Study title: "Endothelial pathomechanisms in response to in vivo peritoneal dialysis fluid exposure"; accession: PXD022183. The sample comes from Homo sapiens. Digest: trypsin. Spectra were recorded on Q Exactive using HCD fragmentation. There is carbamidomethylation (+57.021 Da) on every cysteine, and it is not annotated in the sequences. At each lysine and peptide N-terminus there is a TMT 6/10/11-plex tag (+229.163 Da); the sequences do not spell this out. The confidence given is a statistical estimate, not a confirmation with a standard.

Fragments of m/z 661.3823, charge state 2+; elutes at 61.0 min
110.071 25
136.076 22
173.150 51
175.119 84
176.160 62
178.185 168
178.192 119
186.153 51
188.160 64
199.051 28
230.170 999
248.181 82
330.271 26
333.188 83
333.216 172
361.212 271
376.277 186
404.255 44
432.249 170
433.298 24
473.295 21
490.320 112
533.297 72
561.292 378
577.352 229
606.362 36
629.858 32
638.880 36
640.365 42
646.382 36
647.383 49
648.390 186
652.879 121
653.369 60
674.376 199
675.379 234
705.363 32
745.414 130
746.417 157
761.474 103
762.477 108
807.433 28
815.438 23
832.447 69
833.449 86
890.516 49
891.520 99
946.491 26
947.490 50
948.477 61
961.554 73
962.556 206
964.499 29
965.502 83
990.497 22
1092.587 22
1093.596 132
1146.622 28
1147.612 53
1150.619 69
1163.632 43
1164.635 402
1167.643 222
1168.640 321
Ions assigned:
m/z 376.277: y1
m/z 490.320: y2
m/z 577.352: y3
m/z 648.390: y4
m/z 761.474: y5
m/z 890.516: y6
m/z 961.554: y7
m/z 361.212: b1
m/z 432.249: b2
m/z 561.292: b3
m/z 674.376: b4
m/z 745.414: b5
m/z 832.447: b6
m/z 946.491: b7
m/z 473.295: y2-NH3
m/z 333.216: a1
m/z 404.255: a2
m/z 533.297: a3
m/z 646.382: a4
m/z 230.170: cleaved tag
Sequence: MAELASNK 99%
Mods: only the fixed ones; Cleavages seen: 7 of 7; Organism: Homo sapiens; Measured neutral mass: 1320.750 Da; Residues whose order the peaks leave open: none